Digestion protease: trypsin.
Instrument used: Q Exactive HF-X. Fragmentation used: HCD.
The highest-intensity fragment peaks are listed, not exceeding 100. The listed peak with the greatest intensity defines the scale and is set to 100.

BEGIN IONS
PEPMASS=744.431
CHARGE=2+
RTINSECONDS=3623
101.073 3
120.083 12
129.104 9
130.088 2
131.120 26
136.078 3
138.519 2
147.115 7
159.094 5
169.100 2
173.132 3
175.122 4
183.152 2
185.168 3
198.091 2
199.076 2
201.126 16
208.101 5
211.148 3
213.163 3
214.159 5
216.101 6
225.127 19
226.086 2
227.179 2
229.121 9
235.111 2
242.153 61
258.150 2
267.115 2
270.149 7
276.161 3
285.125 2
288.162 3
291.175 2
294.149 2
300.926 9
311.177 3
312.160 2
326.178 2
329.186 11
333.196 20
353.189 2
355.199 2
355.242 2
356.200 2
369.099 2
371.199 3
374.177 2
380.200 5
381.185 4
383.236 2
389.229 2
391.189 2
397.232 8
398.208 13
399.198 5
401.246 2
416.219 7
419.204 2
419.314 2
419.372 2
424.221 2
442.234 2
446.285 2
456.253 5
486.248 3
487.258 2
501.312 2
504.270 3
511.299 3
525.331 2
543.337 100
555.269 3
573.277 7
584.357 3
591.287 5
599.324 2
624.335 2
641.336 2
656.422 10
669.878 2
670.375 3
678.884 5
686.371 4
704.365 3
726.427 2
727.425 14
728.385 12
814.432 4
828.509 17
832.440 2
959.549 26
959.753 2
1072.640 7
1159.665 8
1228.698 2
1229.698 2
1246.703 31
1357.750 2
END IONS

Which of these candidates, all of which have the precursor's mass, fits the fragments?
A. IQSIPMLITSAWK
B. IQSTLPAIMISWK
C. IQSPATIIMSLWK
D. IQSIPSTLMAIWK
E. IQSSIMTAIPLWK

E
Compare the matched b and y ions: 6 for A, 6 for B, 6 for C, 6 for D and 13 for E.

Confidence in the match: 0.99
Peaks accounted for: 101.073 is immonium Q | 129.104 is y(1)-H2O | 130.088 is y(1)-NH3 | 147.115 is y(1) | 159.094 is immonium W | 173.132 is internal SI-CO | 183.152 is internal IP-CO | 198.091 is internal QS-H2O | 201.126 is internal SI | 211.148 is internal IP | 214.159 is a(2) | 216.101 is internal QS | 225.127 is b(2)-NH3 | 242.153 is b(2) | 270.149 is internal SSI-H2O | 288.162 is internal SSI | 311.177 is b(3)-H2O | 312.160 is b(3)-NH3 | 329.186 is b(3) | 333.196 is y(2) | 383.236 is internal TAIP | 397.232 is internal PLW | 398.208 is b(4)-H2O | 416.219 is b(4) | 419.204 is internal SSIM | 446.285 is y(3) | 511.299 is b(5)-H2O | 543.337 is y(4) | 656.422 is y(5) | 678.884 is y(12)-H2O++ | 814.432 is b(8)-H2O | 828.509 is y(7) | 832.440 is b(8) | 959.549 is y(8) | 1072.640 is y(9) | 1159.665 is y(10) | 1228.698 is y(11)-H2O | 1229.698 is y(11)-H2O isotope | 1246.703 is y(11)